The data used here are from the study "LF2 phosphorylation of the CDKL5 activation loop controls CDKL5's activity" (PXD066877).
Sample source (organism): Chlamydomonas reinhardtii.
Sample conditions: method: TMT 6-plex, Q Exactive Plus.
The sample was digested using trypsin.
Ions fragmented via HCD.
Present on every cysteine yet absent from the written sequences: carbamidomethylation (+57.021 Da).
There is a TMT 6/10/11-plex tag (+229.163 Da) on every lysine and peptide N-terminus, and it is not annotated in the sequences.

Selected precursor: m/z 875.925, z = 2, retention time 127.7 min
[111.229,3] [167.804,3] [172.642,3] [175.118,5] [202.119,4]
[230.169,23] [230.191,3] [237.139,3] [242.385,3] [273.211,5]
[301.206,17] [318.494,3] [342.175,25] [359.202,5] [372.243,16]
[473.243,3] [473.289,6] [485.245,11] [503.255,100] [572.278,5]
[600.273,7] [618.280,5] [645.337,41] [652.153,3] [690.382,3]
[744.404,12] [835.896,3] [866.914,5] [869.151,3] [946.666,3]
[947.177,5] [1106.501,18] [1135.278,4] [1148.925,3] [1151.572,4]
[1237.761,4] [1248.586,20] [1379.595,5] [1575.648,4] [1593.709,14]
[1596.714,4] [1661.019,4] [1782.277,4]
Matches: {"AATGDVSGTGSN(+0.98)GSPSR": "99%"}
Calculated mass: 1749.8332 Da
Backbone bonds with an ion: 9 of 16
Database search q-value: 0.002
Protein match: Magnesium transporter MgtE intracellular domain-containing protein (CHLRE_07g337582v5, A0A2K3DKC8)
Residues: 40-56
Organism: Chlamydomonas reinhardtii
Residues whose order the peaks leave open: G4-D5, S7-S11, G13-S14, P15-S16
Identified fragments: 503.255 [y5]; 645.337 [b5]; 342.175 [y3-NH3]; 230.169 [intact tag]; 1248.586 [b12]; 1106.501 [y12]; 301.206 [b1]; 372.243 [b2]; 744.404 [b6]; 485.245 [y5-H2O]; 600.273 [y6-H2O]; 473.289 [b3]; 175.118 [y1]; 359.202 [y3]; 618.280 [y6]; 273.211 [a1]; 1379.595 [y15]; 866.914 [parent-H2O²⁺]